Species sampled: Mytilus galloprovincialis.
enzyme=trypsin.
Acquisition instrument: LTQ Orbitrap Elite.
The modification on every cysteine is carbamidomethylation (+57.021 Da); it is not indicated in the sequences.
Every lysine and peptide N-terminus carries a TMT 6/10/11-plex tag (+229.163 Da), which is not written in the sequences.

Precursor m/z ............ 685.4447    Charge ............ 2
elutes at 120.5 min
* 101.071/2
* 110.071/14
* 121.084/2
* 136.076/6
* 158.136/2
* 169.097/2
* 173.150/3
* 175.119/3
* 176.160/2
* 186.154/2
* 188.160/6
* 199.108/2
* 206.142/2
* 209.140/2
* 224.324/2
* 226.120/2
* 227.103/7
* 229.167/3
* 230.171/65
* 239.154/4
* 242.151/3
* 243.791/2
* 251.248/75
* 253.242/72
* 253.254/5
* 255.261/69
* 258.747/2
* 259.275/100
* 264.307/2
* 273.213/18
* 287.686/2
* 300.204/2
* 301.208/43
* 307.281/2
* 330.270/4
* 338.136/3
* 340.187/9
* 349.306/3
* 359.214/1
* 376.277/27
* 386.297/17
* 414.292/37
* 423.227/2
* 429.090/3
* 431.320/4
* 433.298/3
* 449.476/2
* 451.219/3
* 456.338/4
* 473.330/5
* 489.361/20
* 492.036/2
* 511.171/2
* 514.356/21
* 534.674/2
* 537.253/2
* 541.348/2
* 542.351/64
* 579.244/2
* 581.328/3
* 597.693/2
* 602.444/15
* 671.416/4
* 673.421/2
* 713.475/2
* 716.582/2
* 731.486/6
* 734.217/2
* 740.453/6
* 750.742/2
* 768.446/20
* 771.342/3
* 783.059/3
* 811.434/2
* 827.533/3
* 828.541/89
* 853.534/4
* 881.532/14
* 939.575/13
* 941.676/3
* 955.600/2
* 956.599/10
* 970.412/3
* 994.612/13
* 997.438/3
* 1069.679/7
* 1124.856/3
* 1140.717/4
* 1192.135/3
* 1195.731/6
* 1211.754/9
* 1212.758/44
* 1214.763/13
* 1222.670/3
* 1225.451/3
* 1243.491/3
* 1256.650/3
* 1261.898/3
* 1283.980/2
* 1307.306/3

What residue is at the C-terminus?
K, lysine.

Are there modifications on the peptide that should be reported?
Modifications to report: none.

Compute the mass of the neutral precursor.
1368.875 Da, i.e. (m/z − 1.00728) × 2.

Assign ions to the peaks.
376.277 = y1 +K, 489.361 = y2 +I, 602.444 = y3 +L, 731.486 = y4 +E, 828.541 = y5 +P, 956.599 = y6 +Q, 1069.679 = y7 +L, 301.208 = b1 +A, 414.292 = b2 +L, 542.351 = b3 +Q, 768.446 = b5 +PE, 881.532 = b6 +L, 994.612 = b7 +I, 713.475 = y4-H2O, 939.575 = y6-NH3, 273.213 = a1, 386.297 = a2, 514.356 = a3, 740.453 = a5, 853.534 = a6, 340.187 = int(PEL), 101.071 = immonium Q, 230.171 = cleaved tag

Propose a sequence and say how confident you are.
ALQPELIK (confidence 0.99)

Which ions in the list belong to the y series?
y1, y2, y3, y4, y5, y6 and y7.

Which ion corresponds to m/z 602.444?
At m/z 602.444 the ion is y3, which denotes the last 3 residues (LIK), charge 1+.